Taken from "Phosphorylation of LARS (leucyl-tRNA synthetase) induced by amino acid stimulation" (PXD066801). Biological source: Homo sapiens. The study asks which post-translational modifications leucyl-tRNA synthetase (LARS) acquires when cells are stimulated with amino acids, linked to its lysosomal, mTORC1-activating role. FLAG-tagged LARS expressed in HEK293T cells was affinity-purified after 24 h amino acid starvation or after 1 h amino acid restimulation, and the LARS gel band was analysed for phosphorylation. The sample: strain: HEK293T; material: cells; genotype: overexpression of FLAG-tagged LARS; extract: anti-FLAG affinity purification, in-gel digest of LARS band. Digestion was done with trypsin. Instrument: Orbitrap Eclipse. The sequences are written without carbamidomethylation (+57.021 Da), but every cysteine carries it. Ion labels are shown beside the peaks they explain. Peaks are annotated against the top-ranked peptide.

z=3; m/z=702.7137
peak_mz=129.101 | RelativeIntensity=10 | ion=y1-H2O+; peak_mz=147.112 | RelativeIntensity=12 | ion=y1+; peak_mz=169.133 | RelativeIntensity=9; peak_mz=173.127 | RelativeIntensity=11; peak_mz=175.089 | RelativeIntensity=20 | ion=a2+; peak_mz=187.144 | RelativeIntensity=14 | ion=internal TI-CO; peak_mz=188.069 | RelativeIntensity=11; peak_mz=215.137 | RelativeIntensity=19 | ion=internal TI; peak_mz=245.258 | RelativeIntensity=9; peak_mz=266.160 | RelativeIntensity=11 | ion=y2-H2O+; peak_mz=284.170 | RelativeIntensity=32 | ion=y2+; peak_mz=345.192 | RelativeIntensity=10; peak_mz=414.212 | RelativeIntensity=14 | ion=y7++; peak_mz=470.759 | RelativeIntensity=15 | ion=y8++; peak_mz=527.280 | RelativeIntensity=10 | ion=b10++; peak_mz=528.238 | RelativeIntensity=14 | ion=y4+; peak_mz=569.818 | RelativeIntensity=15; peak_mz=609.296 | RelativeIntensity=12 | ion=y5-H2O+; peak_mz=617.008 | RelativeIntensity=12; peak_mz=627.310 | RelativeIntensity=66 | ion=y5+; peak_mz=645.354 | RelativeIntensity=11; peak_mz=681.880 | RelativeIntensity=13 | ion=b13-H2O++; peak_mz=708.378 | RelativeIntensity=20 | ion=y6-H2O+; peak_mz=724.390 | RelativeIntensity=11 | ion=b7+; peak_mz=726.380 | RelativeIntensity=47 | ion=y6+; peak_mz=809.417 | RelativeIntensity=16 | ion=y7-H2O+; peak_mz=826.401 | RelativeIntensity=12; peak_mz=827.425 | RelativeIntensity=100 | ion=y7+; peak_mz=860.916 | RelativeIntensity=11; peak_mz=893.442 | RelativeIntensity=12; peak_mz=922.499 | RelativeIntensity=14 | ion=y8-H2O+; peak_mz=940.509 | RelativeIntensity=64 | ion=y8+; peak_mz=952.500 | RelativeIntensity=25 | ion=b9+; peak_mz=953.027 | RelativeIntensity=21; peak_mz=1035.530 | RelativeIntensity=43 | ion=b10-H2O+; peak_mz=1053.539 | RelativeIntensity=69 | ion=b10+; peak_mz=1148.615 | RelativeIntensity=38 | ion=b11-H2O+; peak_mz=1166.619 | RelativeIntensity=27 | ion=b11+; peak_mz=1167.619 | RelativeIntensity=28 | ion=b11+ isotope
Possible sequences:
#1 AMGILHTIDTILTVVEDHK: 99%
Modified residues: none
Formula: C93H156N24O29S
Monoisotopic mass: 2105.1191 Da
Explained intensity: 84%
Taxon: Homo sapiens
Observed mass: 2105.119 Da
Cleavage: one end was not made by the enzyme